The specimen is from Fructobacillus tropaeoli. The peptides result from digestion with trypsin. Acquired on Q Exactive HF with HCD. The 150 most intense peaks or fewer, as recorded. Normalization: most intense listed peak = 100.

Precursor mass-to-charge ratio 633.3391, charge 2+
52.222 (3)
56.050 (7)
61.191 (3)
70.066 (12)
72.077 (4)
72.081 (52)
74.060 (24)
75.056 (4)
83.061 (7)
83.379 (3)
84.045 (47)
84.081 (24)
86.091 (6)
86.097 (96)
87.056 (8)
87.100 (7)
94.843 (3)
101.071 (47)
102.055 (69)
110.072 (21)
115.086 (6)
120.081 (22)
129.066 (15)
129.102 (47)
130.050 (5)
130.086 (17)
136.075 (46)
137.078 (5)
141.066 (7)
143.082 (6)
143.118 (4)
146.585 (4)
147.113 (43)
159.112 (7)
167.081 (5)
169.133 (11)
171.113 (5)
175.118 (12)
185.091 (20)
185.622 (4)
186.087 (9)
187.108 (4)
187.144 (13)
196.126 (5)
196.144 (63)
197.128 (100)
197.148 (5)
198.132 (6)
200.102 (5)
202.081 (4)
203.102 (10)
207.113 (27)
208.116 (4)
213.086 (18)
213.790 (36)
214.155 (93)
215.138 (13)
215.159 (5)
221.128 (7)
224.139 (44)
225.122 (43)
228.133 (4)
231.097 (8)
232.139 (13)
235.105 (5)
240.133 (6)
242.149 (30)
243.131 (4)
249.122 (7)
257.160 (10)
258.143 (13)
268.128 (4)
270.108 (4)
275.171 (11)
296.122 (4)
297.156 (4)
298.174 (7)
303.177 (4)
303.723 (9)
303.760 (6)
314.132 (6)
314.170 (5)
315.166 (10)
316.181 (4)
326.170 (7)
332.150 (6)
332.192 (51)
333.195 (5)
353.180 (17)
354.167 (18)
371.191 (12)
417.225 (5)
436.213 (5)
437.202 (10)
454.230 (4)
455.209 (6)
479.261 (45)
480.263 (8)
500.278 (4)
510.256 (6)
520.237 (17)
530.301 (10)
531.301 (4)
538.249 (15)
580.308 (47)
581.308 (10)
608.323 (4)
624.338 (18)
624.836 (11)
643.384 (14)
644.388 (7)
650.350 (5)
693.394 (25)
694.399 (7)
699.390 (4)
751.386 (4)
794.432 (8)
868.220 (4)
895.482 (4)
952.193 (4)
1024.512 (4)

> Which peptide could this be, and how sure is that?
QLETTLTFGQK (99%)

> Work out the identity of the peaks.
197.128 [int. TL-H2O]; 86.097 [imm L/I]; 214.155 [a2]; 102.055 [imm E]; 332.192 [y3]; 129.102 [y1-H2O]; 101.071 [a1]; 84.045 [imm E-H2O]; 580.308 [y5]; 479.261 [y4]; 224.139 [b2-H2O]; 225.122 [b2-NH3]; 147.113 [y1]; 242.149 [b2]; 693.394 [y6]; 74.060 [imm T]; 84.081 [imm K-NH3]; 120.081 [imm F]; 185.091 [int. TT-H2O]; 354.167 [b3-NH3]; 213.086 [int. ET-H2O]; 624.338 [precursor-H2O++]; 130.086 [y1-NH3]; 353.180 [b3-H2O]; 215.138 [int. TL]; 187.144 [int. TL-CO]; 258.143 [y2-NH3]; 371.191 [b3]; 275.171 [y2]; 624.836 [precursor-H2O++ 13C]; 203.102 [int. TT]; 581.308 [y5 13C]; 257.160 [y2-H2O]; 315.166 [y3-NH3]; 186.087 [int. GQ]; 480.263 [y4 13C]; 794.432 [y7]; 231.097 [int. ET]; 694.399 [y6 13C]; 221.128 [int. TF-CO]; 249.122 [int. TF]; 87.100 [imm L/I 13C]; 198.132 [int. TL-H2O 13C]; 455.209 [b4-NH3]; 333.195 [y3 13C]; 215.159 [a2 13C]; 454.230 [b4-H2O]; 895.482 [y8]; 243.131 [int. LE]

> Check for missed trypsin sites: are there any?
Zero.